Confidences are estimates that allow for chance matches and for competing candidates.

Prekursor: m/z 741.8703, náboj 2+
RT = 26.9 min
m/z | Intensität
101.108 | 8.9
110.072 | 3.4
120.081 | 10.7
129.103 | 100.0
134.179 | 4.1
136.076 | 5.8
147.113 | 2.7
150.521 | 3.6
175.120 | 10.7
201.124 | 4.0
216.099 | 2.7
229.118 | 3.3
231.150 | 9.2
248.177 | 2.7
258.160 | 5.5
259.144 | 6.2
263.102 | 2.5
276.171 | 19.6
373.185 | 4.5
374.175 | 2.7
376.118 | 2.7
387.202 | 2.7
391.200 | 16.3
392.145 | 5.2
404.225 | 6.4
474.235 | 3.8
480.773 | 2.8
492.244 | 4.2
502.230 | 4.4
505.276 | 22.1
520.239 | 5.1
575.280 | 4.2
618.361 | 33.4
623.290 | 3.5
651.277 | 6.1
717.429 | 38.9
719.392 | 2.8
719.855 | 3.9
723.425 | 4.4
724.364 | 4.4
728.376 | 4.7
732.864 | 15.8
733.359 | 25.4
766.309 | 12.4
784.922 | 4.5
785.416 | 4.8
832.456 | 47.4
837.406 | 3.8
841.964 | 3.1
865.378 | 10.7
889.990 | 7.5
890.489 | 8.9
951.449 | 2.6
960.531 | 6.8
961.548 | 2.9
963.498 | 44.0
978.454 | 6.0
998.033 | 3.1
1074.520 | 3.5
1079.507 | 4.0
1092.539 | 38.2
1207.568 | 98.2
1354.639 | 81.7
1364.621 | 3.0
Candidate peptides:
#1 KFDEMDVLTQTR | 0.99
Precursor error: +5.1 ppm; Intensity explained: 73%; Backbone bonds with an ion: 11 of 11; Protein: Antitoxin (SAMN02745219_03488, A0A1M6MNP8); Measured neutral mass: 1481.726 Da; Residues the ladder does not order: none
Assignments: 1207.568 b10 | 1354.639 y11 | 832.456 y7 | 963.498 y8 | 717.429 y6 | 1092.539 y9 | 618.361 y5 | 733.359 prec-NH3^2 | 505.276 y4 | 276.171 b2 | 391.200 b3 | 732.864 prec-H2O^2 | 766.309 b6 | 175.120 y1 | 120.081 Imm-F | 865.378 b7 | 101.108 a1 | 404.225 y3 | 259.144 b2-NH3 | 651.277 b5 | 978.454 b8 | 258.160 b2-H2O | 392.145 FDE internal | 520.239 b4 | 373.185 b3-H2O | 502.230 b4-H2O | 492.244 a4 | 1079.507 b9 | 1074.520 y9-H2O | 623.290 a5 | 374.175 b3-NH3 | 376.118 DEM internal | 387.202 y3-NH3 | 248.177 a2 | 263.102 FD internal

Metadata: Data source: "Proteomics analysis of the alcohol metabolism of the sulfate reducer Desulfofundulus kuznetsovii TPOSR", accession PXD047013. Species sampled: Desulfofundulus sp. TPOSR. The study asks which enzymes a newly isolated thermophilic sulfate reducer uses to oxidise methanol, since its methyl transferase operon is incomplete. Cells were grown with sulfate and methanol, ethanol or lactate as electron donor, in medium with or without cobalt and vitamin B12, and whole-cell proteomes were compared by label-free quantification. Recorded for this sample: strain: TPOSR (DSM 110707); genome: GCF_011393055.1; material: cells; treatment: lactate (20 mM) as electron donor; time: mid-exponential phase. Digestion was done with trypsin. Note that the data were acquired on Orbitrap Exploris 480 with HCD fragmentation.